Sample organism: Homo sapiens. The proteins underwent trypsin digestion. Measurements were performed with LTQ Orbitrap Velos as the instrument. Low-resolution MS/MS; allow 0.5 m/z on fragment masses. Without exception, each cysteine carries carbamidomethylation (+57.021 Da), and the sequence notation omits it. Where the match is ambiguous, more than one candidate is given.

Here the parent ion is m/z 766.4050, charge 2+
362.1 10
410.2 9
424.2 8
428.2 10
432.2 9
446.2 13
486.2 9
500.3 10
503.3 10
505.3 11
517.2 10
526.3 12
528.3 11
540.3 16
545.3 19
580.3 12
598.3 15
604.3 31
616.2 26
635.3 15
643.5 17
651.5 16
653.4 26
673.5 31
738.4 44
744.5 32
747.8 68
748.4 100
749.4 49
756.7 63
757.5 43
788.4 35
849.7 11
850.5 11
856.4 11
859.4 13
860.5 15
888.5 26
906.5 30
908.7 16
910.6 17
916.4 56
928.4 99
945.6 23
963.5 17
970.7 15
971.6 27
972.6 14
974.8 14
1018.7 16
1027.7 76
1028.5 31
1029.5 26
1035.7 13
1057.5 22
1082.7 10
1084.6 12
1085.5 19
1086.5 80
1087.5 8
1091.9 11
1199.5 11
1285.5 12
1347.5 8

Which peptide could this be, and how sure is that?
ASSSLGLQDFDLLR(+10)
Est. probability: 99%

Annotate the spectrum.
y4: 526.3
y5: 673.5
y6: 788.4
y7: 916.4
y8: 1029.5
y9: 1086.5
y10: 1199.5
b5: 446.2
b6: 503.3
b7: 616.2
b8: 744.5
b9: 859.4
b13: 1347.5
b5-18: 428.2
b7-18: 598.3
y9 isotope: 1087.5

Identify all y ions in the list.
y4, y5, y6, y7, y8, y9 and y10.

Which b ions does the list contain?
b5, b6, b7, b8, b9 and b13.